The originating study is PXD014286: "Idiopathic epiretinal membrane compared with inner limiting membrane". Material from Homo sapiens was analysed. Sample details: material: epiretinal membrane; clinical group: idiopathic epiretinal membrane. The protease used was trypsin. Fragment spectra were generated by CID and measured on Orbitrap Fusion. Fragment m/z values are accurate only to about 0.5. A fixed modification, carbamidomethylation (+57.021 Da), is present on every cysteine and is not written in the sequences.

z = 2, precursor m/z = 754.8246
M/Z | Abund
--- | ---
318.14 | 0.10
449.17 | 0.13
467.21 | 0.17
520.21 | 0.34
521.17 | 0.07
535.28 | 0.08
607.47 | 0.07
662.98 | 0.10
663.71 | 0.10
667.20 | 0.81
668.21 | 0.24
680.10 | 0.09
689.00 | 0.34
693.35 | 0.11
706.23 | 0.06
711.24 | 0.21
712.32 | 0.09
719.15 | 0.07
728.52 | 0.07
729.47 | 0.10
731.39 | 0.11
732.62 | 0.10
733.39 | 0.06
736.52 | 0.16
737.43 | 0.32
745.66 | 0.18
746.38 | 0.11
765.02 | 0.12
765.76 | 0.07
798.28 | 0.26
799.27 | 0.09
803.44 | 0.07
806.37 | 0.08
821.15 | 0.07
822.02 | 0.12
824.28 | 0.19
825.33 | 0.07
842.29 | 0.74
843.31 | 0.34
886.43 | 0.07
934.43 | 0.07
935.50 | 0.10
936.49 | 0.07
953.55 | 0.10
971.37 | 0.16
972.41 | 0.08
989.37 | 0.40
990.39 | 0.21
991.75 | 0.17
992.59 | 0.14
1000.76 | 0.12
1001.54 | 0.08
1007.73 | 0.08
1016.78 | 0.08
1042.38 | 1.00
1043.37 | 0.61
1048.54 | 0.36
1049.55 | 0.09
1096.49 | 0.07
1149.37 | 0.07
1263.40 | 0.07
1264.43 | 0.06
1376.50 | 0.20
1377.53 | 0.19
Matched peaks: b3-H2O (318.14), b4-H2O (449.17), b4 (467.21), y4 (520.21), y4 isotope (521.17), y5 (667.20), y5 isotope (668.21), b6 (711.24), b6 isotope (712.32), precursor-H2O^2 (745.66), y6 (798.28), y6 isotope (799.27), b7-H2O (824.28), b7-H2O isotope (825.33), b7 (842.29), b7 isotope (843.31), b8-H2O (971.37), b8-H2O isotope (972.41), b8 (989.37), b8 isotope (990.39), y8 (1042.38), y8 isotope (1043.37), b9 (1149.37), b10 (1263.40), b10 isotope (1264.43), b11 (1376.50), b11 isotope (1377.53)
Candidate: FSTMPFMFCNIN (prob. 0.99)
Modified residues: only the fixed ones; Formula: C68H97N15O18S3; Precursor mass error: +3.2 ppm; Bonds covered: 7 of 11; Protein match: Collagen alpha-5(IV) chain (COL4A5, P29400); Neutral mass: 1507.635 Da; Stretches of unproven order: F1-M4, P5-F6